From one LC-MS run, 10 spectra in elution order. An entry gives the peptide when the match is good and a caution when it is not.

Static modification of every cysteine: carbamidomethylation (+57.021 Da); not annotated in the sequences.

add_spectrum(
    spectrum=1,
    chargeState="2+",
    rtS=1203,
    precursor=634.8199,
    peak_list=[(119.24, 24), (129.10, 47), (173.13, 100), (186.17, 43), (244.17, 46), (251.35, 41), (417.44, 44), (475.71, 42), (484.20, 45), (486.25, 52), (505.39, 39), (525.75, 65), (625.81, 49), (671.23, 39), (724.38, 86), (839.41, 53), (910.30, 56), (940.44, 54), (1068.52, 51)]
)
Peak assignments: 724.38 [y6]; 839.41 [y7]; 940.44 [y8]; 1068.52 [y9]; 525.75 [y9-H2O²⁺]; 173.13 [a2]; 625.81 [precursor-H2O²⁺]
Call: TVQTDHNAVQR (confidence 0.90)

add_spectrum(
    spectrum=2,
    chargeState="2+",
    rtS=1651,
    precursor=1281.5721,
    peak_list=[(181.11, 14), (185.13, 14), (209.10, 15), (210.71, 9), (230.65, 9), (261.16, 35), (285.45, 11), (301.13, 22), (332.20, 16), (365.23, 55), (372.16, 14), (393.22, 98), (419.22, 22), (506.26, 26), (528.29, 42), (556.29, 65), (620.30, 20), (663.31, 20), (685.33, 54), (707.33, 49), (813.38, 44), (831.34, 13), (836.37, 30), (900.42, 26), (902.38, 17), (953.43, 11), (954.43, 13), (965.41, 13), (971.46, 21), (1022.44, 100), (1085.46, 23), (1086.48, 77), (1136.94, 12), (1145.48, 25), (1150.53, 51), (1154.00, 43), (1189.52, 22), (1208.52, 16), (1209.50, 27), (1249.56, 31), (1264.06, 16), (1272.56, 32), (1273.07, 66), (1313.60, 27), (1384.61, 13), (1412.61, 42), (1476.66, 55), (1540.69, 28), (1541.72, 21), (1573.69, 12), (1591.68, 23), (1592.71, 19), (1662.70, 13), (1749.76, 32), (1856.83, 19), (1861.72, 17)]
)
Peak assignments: 261.16 [y2]; 332.20 [y3]; 419.22 [y4]; 506.26 [y5]; 620.30 [y6]; 707.33 [y7]; 836.37 [y8]; 965.41 [y9]; 1022.44 [y10]; 1150.53 [y11]; 1313.60 [y12]; 1476.66 [y13]; 1591.68 [y14]; 1662.70 [y15]; 1749.76 [y16]; 1085.46 [y19²⁺]; 1154.00 [y20²⁺]; 1189.52 [y21²⁺]; 185.13 [b2]; 393.22 [b4]; 556.29 [b5]; 685.33 [b6]; 813.38 [b7]; 900.42 [b8]; 971.46 [b9]; 1086.48 [b10]; 1249.56 [b11]; 1412.61 [b12]; 1540.69 [b13]; 1208.52 [b22²⁺]; 1573.69 [y14-H2O]; 1145.48 [y20-NH3²⁺]; 953.43 [b9-H2O]; 954.43 [b9-NH3]; 365.23 [a4]; 528.29 [a5]; 1384.61 [a12]; 1272.56 [precursor-H2O²⁺]; 1273.07 [precursor-NH3²⁺]; 181.11 [int AH-CO]; 209.10 [int AH]; 301.13 [int HY]; 372.16 [int AHY]
Call: AIAHYEQSADYYKGEESNSSANK (confidence 0.99)

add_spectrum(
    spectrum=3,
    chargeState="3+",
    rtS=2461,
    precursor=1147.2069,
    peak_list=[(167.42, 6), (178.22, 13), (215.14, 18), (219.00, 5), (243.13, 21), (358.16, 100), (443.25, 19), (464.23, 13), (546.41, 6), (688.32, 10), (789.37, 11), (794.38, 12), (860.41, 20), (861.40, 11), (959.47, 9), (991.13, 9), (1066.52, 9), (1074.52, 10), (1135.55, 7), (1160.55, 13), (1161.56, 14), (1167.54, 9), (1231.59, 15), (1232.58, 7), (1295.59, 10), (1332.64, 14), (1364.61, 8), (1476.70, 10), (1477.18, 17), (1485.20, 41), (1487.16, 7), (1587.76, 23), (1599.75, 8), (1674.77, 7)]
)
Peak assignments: 464.23 [y4]; 688.32 [y6]; 789.37 [y7]; 860.41 [y8]; 959.47 [y9]; 1160.55 [y11]; 1231.59 [y12]; 1332.64 [y13]; 1587.76 [y16]; 794.38 [y16²⁺]; 1674.77 [y17]; 1485.20 [y29²⁺]; 243.13 [b2]; 358.16 [b3]; 215.14 [a2]; 1161.56 [y11 iso1]
Call: IEDLPTSESTVHAQEQSPSATASNVATSHSTEK (confidence 0.90)

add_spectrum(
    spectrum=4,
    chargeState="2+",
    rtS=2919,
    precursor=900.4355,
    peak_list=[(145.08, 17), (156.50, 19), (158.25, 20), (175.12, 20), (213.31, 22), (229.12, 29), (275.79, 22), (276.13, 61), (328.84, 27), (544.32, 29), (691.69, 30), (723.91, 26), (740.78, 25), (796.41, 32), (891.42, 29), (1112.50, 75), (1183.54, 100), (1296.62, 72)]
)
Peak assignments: 175.12 [y1]; 544.32 [y5]; 796.41 [y7]; 1112.50 [y10]; 1183.54 [y11]; 1296.62 [y12]; 229.12 [b2]; 891.42 [precursor-H2O²⁺]; 276.13 [int FQ]
Call: EVFQIASNDHDAAINR (confidence 0.90)

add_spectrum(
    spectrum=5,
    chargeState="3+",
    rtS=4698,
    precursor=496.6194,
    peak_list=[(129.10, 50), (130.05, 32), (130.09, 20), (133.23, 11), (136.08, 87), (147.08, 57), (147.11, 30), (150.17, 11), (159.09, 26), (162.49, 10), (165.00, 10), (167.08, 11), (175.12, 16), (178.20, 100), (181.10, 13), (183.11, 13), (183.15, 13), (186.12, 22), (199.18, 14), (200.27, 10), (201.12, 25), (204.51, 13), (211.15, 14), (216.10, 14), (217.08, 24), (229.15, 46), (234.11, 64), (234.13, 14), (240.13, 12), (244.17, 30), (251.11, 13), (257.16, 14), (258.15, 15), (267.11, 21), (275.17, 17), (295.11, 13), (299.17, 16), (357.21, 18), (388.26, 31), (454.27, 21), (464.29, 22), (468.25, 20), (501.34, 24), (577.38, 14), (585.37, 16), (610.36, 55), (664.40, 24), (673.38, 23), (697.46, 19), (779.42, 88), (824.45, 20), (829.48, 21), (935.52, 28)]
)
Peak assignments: 147.11 [y1]; 275.17 [y2]; 388.26 [y3]; 501.34 [y4]; 664.40 [y5]; 779.42 [y6]; 935.52 [y8]; 357.21 [b3]; 454.27 [b4]; 610.36 [b6]; 824.45 [b8]; 129.10 [y1-H2O]; 130.09 [y1-NH3]; 258.15 [y2-NH3]; 468.25 [int PVGVD]; 136.08 [immonium Y]
Call: KIDPVGVDYILQK (confidence 0.99)

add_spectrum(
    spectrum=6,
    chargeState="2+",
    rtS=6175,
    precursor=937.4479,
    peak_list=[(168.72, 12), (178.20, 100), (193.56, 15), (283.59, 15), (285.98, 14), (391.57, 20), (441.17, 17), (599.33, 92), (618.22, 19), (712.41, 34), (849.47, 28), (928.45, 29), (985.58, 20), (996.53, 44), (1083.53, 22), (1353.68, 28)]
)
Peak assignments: 599.33 [y5]; 712.41 [y6]; 849.47 [y7]; 996.53 [y8]; 1353.68 [y11]; 618.22 [b5-H2O]; 928.45 [precursor-H2O²⁺]
Call: EPYMDEIFHLPQAQR (confidence 0.90)

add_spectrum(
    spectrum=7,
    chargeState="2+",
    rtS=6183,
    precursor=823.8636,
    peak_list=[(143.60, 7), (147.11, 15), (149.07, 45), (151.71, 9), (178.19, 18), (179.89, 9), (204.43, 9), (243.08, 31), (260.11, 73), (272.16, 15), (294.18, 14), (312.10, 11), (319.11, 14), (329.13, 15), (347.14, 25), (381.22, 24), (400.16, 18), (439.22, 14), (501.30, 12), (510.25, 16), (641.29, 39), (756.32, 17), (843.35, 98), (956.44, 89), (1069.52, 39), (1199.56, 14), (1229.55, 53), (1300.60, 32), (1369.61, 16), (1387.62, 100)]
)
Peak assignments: 147.11 [y1]; 294.18 [y2]; 381.22 [y3]; 510.25 [y4]; 641.29 [y5]; 756.32 [y6]; 843.35 [y7]; 956.44 [y8]; 1069.52 [y9]; 1229.55 [y10]; 1300.60 [y11]; 1387.62 [y12]; 260.11 [b2]; 347.14 [b3]; 1369.61 [y12-H2O]; 243.08 [b2-NH3]; 329.13 [b3-H2O]; 400.16 [b4-H2O]; 319.11 [int SAC]
Call: MQSACLLSDMESFK (confidence 0.99)

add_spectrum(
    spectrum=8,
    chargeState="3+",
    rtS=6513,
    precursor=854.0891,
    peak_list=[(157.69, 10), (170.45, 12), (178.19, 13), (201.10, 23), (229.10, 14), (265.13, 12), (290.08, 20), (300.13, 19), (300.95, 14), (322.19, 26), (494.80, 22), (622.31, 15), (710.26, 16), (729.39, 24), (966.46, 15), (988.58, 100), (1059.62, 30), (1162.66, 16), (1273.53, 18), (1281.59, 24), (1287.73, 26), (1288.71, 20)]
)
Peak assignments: 988.58 [y9]; 494.80 [y9²⁺]; 1059.62 [y10]; 1287.73 [y12]; 290.08 [b2]; 710.26 [b6]; 201.10 [int PM-CO]; 229.10 [int PM]
Call: ECPEGHVVTYTPMAPGNYLIAIK (confidence 0.60)

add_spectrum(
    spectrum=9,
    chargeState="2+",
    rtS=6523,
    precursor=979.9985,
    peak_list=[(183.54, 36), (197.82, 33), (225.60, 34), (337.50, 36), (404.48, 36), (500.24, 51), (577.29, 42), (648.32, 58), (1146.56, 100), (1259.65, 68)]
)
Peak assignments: 577.29 [y5]; 648.32 [y6]; 1146.56 [y11]; 1259.65 [y12]; 500.24 [b5]
Call: SPLSDSILGEQALAVTDDK (confidence 0.90)

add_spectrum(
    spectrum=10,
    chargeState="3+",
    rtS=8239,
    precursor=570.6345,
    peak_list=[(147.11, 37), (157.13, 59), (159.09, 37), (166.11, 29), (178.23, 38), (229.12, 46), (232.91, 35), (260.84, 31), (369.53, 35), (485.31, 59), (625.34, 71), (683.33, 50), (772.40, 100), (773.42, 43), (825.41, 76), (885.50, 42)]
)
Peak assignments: 147.11 [y1]; 625.34 [y5]; 772.40 [y6]; 885.50 [y7]; 683.33 [b6]; 825.41 [b8]; 229.12 [int LD]
Call: KNDPLDAAIFYLAMK (confidence 0.90)

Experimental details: organism=Homo sapiens. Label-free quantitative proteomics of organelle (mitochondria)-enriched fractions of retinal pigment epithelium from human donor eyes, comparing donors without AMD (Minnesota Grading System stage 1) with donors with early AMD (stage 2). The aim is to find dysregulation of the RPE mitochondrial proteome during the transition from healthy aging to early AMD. For digestion, trypsin was used. Note that the instrument was Orbitrap Fusion Lumos.